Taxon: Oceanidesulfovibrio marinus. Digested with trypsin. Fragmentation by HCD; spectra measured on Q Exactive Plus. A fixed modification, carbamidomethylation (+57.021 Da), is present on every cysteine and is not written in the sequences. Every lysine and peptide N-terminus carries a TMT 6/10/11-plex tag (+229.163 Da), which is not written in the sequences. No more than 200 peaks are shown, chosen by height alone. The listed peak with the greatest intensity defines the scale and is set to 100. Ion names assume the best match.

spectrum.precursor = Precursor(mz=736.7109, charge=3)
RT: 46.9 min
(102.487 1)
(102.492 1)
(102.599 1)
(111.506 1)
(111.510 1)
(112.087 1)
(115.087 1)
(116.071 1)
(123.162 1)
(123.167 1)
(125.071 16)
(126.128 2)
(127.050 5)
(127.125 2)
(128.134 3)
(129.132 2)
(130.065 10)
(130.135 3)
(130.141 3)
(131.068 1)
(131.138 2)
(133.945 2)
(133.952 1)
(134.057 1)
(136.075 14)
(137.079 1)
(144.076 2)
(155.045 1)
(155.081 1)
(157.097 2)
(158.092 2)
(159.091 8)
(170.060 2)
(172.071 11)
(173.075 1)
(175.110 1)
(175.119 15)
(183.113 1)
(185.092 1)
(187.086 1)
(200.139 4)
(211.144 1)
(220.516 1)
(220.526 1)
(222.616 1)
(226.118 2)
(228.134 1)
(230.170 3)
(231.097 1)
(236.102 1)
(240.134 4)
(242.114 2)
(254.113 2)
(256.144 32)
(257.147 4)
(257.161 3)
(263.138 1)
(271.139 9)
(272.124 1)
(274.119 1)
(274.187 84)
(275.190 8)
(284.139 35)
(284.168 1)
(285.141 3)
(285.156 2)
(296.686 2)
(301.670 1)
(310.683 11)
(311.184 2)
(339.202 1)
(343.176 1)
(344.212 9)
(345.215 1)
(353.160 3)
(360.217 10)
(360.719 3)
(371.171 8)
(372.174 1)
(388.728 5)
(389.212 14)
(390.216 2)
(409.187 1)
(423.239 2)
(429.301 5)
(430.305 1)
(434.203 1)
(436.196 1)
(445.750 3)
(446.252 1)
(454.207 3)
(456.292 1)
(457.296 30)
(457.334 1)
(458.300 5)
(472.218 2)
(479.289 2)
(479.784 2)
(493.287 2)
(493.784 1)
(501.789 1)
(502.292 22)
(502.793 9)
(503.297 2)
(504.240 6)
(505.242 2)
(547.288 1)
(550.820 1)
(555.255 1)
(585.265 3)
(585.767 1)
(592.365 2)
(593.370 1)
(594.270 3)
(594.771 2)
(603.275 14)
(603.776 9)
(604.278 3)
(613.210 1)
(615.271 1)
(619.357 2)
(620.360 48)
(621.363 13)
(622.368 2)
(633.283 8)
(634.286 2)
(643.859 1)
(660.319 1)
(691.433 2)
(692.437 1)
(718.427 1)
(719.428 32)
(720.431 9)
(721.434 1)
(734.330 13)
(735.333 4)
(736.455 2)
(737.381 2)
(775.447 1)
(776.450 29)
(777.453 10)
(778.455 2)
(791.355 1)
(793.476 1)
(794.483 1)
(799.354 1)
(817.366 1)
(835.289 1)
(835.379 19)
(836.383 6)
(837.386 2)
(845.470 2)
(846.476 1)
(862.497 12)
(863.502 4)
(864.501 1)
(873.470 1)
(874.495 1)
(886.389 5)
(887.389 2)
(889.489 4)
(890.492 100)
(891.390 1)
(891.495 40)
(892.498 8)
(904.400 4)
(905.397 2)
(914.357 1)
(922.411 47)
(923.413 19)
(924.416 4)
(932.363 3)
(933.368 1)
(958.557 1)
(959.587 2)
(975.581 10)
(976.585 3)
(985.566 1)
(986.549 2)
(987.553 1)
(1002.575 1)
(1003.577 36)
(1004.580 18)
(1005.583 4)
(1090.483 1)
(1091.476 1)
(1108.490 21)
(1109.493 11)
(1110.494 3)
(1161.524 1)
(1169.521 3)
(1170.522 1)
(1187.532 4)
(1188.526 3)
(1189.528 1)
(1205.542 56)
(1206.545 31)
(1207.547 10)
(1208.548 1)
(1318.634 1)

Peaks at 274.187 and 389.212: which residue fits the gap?
The residue matching the gap of 115.025 is aspartate (D), residue mass 115.027.

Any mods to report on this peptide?
No, nothing to report.

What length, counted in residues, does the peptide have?
Length: 17 residues.

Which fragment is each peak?
mz,ion
890.492,b6
274.187,y2
1205.542,y10
620.360,b3
922.411,y8
891.495,b6 13C
1003.577,b7
284.139,int. PW
256.144,int. PW-CO
719.428,b4
1206.545,y10 13C
457.296,b2
776.450,b5
1108.490,y9
923.413,y8 13C
835.379,y7
1004.580,b7 13C
175.119,y1
136.075,immonium Y
389.212,y3
603.275,y10²⁺
734.330,y6
621.363,b3 13C
862.497,a6
172.071,int. GN
1109.493,y9 13C
1207.547,y10 13C2
777.453,b5 13C
975.581,a7
344.212,b1
271.139,int. VGN
720.431,b4 13C
603.776,y10²⁺ 13C
275.190,y2 13C
892.498,b6 13C2
159.091,immonium W
371.171,int. PWS
633.283,y5
504.240,y4
836.383,y7 13C
429.301,a2
458.300,b2 13C
924.416,y8 13C2
735.333,y6 13C
1187.532,y10-H2O
1005.583,b7 13C2
863.502,a6 13C
257.147,int. PW-CO 13C
904.400,y8-H2O
200.139,int. NL-CO
285.141,int. PW 13C
976.585,a7 13C
130.141,tag reporter
1188.526,y10-H2O 13C
604.278,y10²⁺ 13C2
594.270,y10-H2O²⁺
257.161,y2-NH3
128.134,tag reporter
230.170,whole tag
353.160,int. PWS-H2O
130.135,tag reporter
1110.494,y9 13C2
127.125,tag reporter
592.365,a3
691.433,a4
158.092,y1-NH3
129.132,tag reporter
594.771,y10-H2O²⁺ 13C
390.216,y3 13C
986.549,b7-NH3
126.128,tag reporter
634.286,y5 13C
778.455,b5 13C2
505.242,y4 13C
144.076,int. GN-CO
622.368,b3 13C2
285.156,int. GNL
131.138,tag reporter
905.397,y8-H2O 13C
472.218,int. PWST
837.386,y7 13C2
157.097,int. VG
228.134,int. NL
817.366,y7-H2O
345.215,b1 13C
615.271,y5-H2O
1090.483,y9-H2O
864.501,a6 13C2
372.174,int. PWS 13C
211.144,int. LP
873.470,b6-NH3
692.437,a4 13C
721.434,b4 13C2
274.119,int. WS
263.138,int. YV
1208.548,y10 13C3
173.075,int. GN 13C
1189.528,y10-H2O 13C2
231.097,int. TE
409.187,y7-H2O²⁺
434.203,int. YVGN
430.305,a2 13C
985.566,b7-H2O
987.553,b7-NH3 13C
1318.634,y11
593.370,a3 13C
112.087,immonium R-NH3
137.079,immonium Y 13C

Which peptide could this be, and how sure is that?
  NIYVGNLPWSTTEDDVR (99%)

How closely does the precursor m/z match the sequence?
Error in ppm: +2.1 (calculated m/z 736.7093).

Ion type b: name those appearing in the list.
b1, b2, b3, b4, b5, b6 and b7.

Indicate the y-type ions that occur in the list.
y1, y2, y3, y4, y5, y6, y7, y8, y9, y10 and y11.

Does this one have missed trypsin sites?
No missed sites.